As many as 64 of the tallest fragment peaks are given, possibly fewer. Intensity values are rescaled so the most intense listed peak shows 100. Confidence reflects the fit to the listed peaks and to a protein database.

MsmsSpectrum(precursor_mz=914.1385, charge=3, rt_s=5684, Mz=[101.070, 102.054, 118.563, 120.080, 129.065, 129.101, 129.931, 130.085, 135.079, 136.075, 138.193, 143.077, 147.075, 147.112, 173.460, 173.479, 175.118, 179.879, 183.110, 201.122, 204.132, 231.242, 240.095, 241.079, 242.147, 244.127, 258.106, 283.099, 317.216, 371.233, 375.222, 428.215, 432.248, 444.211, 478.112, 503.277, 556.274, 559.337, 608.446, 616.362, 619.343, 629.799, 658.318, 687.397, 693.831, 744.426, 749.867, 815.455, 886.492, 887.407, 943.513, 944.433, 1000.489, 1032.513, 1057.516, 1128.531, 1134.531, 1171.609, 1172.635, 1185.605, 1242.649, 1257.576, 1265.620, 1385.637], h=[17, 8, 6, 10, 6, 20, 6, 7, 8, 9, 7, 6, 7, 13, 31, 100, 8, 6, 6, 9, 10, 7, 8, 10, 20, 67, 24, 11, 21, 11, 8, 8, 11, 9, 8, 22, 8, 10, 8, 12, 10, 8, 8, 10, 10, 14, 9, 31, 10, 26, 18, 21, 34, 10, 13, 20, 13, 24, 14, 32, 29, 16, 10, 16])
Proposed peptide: KLEAESNDLQEQIADLQAQIADLK[Carbamidomethyl] [doubtful]; or KLEAESNDLQEQIADLQAQIAD[Carbamidomethyl]LK [doubtful]
Measured neutral mass: 2739.394 Da
Peak identities under the best match:
101.070: imm(Q)
102.054: imm(E)
204.132: y1
317.216: y2
371.233: b3
432.248: y3
444.211: b8^2+
503.277: y4
556.274: b10-17^2+
616.362: y5
744.426: y6
749.867: b13^2+
815.455: y7
887.407: b8
943.513: y8
1000.489: b9
1128.531: b10
1171.609: y10
1185.605: y21^2+
1242.649: y11
1257.576: b11
1385.637: b12

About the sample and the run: Species: Labeo rohita. Proteomic comparison of intestine tissue of Labeo rohita (rohu) infected with Aeromonas hydrophila versus PBS-injected controls, sampled 48 hours after challenge. Label-free discovery proteomics on four pooled samples per group, with targeted SRM validation. Sample details: material: intestine tissue; treatment: vehicle (PBS injection); time: 48 hours post infection. Cleavage enzyme: trypsin. Peptides were fragmented with HCD and the spectra were recorded on Orbitrap Fusion.